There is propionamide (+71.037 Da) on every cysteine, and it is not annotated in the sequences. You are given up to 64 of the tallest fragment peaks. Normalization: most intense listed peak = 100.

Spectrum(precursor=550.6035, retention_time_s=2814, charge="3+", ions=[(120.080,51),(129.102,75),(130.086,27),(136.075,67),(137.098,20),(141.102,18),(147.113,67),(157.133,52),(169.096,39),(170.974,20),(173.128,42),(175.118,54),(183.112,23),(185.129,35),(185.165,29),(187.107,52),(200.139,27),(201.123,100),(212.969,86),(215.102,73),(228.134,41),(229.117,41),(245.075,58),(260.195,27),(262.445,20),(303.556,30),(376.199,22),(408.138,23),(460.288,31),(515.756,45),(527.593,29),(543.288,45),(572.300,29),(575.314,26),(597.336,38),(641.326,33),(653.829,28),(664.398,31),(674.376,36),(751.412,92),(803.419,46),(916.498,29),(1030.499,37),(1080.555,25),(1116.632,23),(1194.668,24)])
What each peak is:
imm Y: 136.075
y1: 175.118
a2: 187.107
b2: 215.102
internal DEY: 408.138
y4: 460.288
y8++: 515.756
y9++: 572.300
y10++: 653.829
y8: 1030.499
Best hit: VDEYLSW[Dioxidation]QHTALR
Confidence: 85%
Next best: none close
Modifications: dioxidation on W7
Precursor error: +2.5 ppm
Share of listed intensity explained: 24%
Bond coverage: 6 of 12
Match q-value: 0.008

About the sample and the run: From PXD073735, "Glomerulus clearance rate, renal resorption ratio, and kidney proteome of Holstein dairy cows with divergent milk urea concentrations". Derived from Bos taurus. The sample: strain: German Holstein; material: kidney cortex and medulla; medium: total mixed ration, 15% crude protein. Enzyme used for proteolysis: trypsin. Source instrument: Q Exactive HF.